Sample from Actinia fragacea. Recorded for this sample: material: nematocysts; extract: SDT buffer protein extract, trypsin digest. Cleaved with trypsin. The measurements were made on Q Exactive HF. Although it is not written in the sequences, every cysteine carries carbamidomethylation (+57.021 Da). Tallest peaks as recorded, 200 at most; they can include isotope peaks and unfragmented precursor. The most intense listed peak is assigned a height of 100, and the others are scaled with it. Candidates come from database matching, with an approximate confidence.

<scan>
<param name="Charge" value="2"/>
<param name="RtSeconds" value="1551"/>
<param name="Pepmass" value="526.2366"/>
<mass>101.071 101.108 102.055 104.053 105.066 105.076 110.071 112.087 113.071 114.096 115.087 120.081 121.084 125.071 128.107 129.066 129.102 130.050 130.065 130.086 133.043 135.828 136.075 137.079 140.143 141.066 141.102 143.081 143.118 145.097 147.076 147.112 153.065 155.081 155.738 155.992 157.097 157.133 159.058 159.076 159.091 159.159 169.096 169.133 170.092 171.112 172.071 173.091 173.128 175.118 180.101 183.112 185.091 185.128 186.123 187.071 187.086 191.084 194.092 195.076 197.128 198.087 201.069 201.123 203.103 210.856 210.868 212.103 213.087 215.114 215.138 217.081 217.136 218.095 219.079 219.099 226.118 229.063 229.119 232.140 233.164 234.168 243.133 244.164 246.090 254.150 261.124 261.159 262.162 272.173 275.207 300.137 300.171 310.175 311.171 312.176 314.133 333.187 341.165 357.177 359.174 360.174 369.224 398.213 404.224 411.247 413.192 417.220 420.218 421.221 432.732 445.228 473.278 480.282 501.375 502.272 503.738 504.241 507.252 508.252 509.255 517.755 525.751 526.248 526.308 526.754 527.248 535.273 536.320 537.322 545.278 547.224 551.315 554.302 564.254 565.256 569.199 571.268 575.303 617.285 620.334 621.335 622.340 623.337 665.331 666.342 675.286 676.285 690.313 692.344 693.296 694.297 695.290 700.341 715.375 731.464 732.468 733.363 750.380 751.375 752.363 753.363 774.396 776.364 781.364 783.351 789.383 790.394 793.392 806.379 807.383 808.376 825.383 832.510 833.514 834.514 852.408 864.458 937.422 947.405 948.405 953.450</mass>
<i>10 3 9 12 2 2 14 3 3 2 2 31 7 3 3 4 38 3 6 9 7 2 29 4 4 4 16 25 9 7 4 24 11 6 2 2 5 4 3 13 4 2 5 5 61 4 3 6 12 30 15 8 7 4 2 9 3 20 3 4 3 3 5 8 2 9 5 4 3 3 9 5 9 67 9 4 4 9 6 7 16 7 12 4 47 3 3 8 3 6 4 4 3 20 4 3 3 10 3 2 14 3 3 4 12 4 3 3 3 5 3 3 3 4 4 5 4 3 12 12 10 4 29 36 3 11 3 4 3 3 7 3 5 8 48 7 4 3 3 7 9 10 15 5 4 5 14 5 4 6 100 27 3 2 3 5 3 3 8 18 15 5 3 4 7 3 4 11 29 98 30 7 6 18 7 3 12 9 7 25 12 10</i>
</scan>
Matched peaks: 175.118 is y1 +R; 232.140 is y2 +G; 333.187 is y3 +T; 404.224 is y4 +A; 564.254 is y5 +C; 693.296 is y6 +E; 806.379 is y7 +I; 937.422 is y8 +M; 246.090 is b2 +NM; 359.174 is b3 +I; 215.114 is y2-17; 547.224 is y5-17; 675.286 is y6-18; 229.063 is b2-17; 341.165 is b3-18; 218.095 is a2; 102.055 is imm(E); 104.053 is imm(M); 112.087 is imm(R-17); 133.043 is imm(C(cam)); 219.099 is a2 isotope; 360.174 is b3 isotope; 565.256 is y5 isotope; 676.285 is y6-18 isotope; 694.297 is y6 isotope; 807.383 is y7 isotope
Top candidate: NMIECATGR [99%]
PTMs: only the fixed ones | Elemental formula: C40H70N14O15S2 | Theoretical neutral mass: 1050.4586 Da | Precursor mass error: -0.0 ppm | Bonds covered: 8 of 8 | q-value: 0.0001 | Order not shown by the fragments: none